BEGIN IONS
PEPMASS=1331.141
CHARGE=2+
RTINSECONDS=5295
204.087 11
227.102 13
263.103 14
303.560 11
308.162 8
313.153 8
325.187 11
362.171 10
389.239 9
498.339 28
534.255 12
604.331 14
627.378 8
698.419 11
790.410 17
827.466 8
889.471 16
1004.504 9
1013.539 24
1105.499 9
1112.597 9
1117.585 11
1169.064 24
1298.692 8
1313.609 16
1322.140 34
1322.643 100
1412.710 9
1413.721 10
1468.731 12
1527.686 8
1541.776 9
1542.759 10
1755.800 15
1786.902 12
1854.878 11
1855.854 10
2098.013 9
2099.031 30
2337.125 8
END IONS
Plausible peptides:
#1 QPVPEYFNFAHDVLDVWSQLEK: 0.90
Modifications: none; Molecular formula: C125H177N29O36; Share of listed intensity explained: 56%; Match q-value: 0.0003; Protein match: medium-chain acyl-CoA ligase (ACSM5, E1BHV3); Residues: 47-68; Measured neutral mass: 2660.267 Da; Order taken from the database: Q1-V3, P4-A10, H11-V13, S18-Q19, L20-K22
Marked peaks:
p-NH3++: 1322.643
p-H2O++: 1322.140
y19++: 1169.064
y6: 790.410
y7: 889.471
b15-NH3: 1755.800
y5: 604.331
int(PE): 227.102
b5-NH3: 534.255
y12: 1468.731
y9: 1117.585
b16-NH3: 1854.878
b3: 325.187
y3: 389.239
y8: 1004.504
b9-NH3: 1105.499
b3-NH3: 308.162
y19: 2337.125
b13-NH3: 1527.686

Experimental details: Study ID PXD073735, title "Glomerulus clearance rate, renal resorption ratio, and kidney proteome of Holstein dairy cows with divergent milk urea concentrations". Taxon: Bos taurus. Sample details: strain: German Holstein; material: kidney cortex and medulla; medium: total mixed ration, 15% crude protein. Digested with trypsin. Measured on Q Exactive HF.